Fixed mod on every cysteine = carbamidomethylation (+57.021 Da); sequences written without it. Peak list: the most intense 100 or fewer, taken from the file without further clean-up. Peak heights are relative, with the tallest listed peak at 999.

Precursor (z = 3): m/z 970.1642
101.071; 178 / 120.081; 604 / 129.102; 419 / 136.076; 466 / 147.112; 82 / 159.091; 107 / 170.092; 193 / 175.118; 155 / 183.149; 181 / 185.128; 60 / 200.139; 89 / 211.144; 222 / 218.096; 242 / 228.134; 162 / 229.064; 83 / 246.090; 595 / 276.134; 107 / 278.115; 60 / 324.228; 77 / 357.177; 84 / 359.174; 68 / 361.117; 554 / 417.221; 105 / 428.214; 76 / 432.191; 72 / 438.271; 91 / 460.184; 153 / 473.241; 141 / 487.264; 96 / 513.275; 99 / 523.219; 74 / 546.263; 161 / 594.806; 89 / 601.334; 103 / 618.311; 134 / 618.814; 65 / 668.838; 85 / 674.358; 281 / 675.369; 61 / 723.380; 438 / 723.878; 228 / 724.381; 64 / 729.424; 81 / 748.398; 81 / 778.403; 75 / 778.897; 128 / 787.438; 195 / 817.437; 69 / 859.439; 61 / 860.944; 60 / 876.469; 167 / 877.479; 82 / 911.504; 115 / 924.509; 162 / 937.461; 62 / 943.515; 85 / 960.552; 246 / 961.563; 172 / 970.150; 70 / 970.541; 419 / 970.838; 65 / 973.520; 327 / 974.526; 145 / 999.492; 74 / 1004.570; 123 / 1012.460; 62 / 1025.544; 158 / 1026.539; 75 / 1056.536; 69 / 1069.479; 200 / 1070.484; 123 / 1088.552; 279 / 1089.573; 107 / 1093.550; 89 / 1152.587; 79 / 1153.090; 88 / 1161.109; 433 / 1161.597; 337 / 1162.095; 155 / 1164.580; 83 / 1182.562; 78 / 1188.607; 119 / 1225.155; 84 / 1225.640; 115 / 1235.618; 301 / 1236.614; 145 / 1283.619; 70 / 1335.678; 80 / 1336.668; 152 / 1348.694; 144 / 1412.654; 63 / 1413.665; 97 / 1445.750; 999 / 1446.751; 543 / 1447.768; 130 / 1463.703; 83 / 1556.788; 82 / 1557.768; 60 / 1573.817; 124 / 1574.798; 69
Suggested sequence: NMDVKPLLNYFQPLFDWLKEQNR [0.99]
Chemical formula: C135H202N34O36S
Monoisotopic mass: 2907.4742 Da
Error: -1.2 ppm
Share of listed intensity explained: 68%
Bond coverage: 18 of 22
Source protein: Angiotensin-converting enzyme 2 (Ace2, Q8R0I0)
Protein positions: 578-600
Peak labels: imm(Q) (101.071), imm(F) (120.081), imm(Y) (136.076), imm(W) (159.091), y1 (175.118), int(PL-CO) (183.149), int(LN-CO) (200.139), int(PL) (211.144), a2 (218.096), int(LN) (228.134), b2-NH3 (229.064), b2 (246.090), int(FQ) (276.134), int(NY) (278.115), int(PLL) (324.228), b3 (361.117), y3 (417.221), a4 (432.191), int(PLLN) (438.271), b4 (460.184), int(PLFD) (473.241), y7²⁺ (487.264), b9²⁺ (513.275), y4 (546.263), b10²⁺ (594.806), int(PLLNY) (601.334), y9²⁺ (618.311), y9²⁺ M+1 (618.814), y5 (674.358), y11²⁺ (723.380), y11²⁺ M+1 (723.878), y11²⁺ M+2 (724.381), int(PLLNYF) (748.398), y12-H2O²⁺ (778.403), y12-NH3²⁺ (778.897), y6 (787.438), y13²⁺ (860.944), b8 (911.504), y7 (973.520), y7 M+1 (974.526), y15²⁺ (999.492), b9 (1025.544), b9 M+1 (1026.539), y8 (1088.552), y18-NH3²⁺ (1152.587), y18-NH3²⁺ M+1 (1153.090), y18²⁺ (1161.109), b10 (1188.607), y19²⁺ (1225.155), y9 (1235.618), y9 M+1 (1236.614), b11 (1335.678), y10 (1348.694), y11 (1445.750), y11 M+1 (1446.751), y12-NH3 (1556.788), y12 (1573.817)

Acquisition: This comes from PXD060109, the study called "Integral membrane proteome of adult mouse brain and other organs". The sample is from Mus musculus. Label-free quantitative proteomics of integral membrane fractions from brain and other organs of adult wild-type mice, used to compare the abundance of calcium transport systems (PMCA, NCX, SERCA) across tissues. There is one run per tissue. Conditions of this sample: genotype: wild type; material: intestine; extract: integral membrane fraction (carbonate-extracted); time: adult. The digestion used trypsin.